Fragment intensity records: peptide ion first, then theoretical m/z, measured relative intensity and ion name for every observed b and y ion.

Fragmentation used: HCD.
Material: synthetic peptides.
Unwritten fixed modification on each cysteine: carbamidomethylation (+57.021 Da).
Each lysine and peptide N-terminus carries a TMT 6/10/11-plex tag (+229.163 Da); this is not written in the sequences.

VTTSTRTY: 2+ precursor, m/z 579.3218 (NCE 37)
182.081	40	y1
283.129	33	y2
329.239	47	b1
430.286	20	b2
438.261	61	b6++
439.230	8	y3
488.785	24	b7++
531.334	29	b3
618.366	37	b4
627.310	12	y5
719.414	33	b5
728.357	19	y6
829.405	100	y7

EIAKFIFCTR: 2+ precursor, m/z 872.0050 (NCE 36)
175.119	59	y1
276.167	19	y2
359.213	100	b1
436.197	20	y3
472.297	49	b2
524.334	31	b5++
543.334	27	b3
580.876	50	b6++
583.266	32	y4
600.842	15	y7++
636.360	19	y8++
654.410	30	b7++
692.902	77	y9++
696.350	20	y5
734.425	31	b8++
784.949	31	b9++
843.418	37	y6
900.592	36	b4
1047.660	32	b5
1160.744	32	b6
1200.676	26	y7
1271.713	62	y8
1307.813	15	b7
1384.797	49	y9
1467.843	7	b8

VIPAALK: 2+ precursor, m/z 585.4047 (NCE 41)
329.239	100	b1
364.747	3	y5++
376.276	31	y1
442.323	45	b2
489.360	17	y2
539.375	1	b3
560.397	17	y3
610.413	6	b4
631.434	10	y4
681.450	7	b5
728.487	74	y5
794.534	2	b6
841.571	13	y6

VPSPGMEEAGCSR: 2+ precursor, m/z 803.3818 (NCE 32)
175.119	14	y1
262.151	3	y2
329.239	100	b1
422.182	2	y3
426.291	3	b2
479.203	6	y4
513.323	10	b3
547.224	16	y10++
550.240	24	y5
590.740	2	y11++
639.266	2	y12++
667.398	5	b5
679.283	14	y6
798.438	4	b6
808.325	7	y7

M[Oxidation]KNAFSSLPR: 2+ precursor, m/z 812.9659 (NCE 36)
175.119	63	y1
272.172	100	y2
377.206	9	b1
385.256	30	y3
472.288	37	y4
533.810	7	b5++
559.320	23	y5
577.326	9	b6++
620.842	42	b7++
624.867	51	y9++
677.384	21	b8++
706.388	21	y6
725.910	5	b9++
777.425	30	y7
848.506	7	b3
891.468	40	y8
919.544	7	b4
1153.644	5	b6
1240.676	9	b7
1248.726	40	y9
1353.760	9	b8

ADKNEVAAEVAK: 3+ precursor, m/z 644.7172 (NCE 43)
301.207	18	b1
376.276	54	y1
387.250	7	b3++
416.234	48	b2
444.271	20	b4++
447.313	56	y2
508.792	100	b5++
546.381	24	y3
558.327	36	b6++
593.845	36	b7++
629.364	22	b8++
675.424	13	y4
693.885	24	b9++
743.419	3	b10++
746.461	15	y5
758.959	5	y10++
773.492	1	b3
816.472	3	y11++
817.498	16	y6
887.535	6	b4
916.567	5	y7
1016.578	5	b5
1045.609	1	y8
1115.646	2	b6
1159.652	1	y9
1186.683	2	b7
1257.720	1	b8

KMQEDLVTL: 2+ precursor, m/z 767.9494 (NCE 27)
233.150	6	y2
488.289	3	b4++
545.802	36	b5++
587.428	1	b1
602.344	38	b6++
651.878	100	b7++
702.402	43	b8++
1090.597	1	b5
1203.681	2	b6
1302.749	3	b7

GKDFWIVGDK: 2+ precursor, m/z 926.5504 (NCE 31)
287.192	2	b1
376.276	100	y1
491.303	7	y2
546.816	4	b5++
547.316	3	y7++
548.324	36	y3
603.358	8	b6++
644.450	8	b2
647.393	26	y4
652.892	5	b7++
738.916	14	b9++
759.477	57	b3
760.477	28	y5
783.458	2	y9++
906.545	12	b4
946.556	9	y6
1092.624	21	b5
1093.624	45	y7
1205.708	24	b6
1208.651	7	y8
1304.777	23	b7
1361.798	4	b8
1476.825	48	b9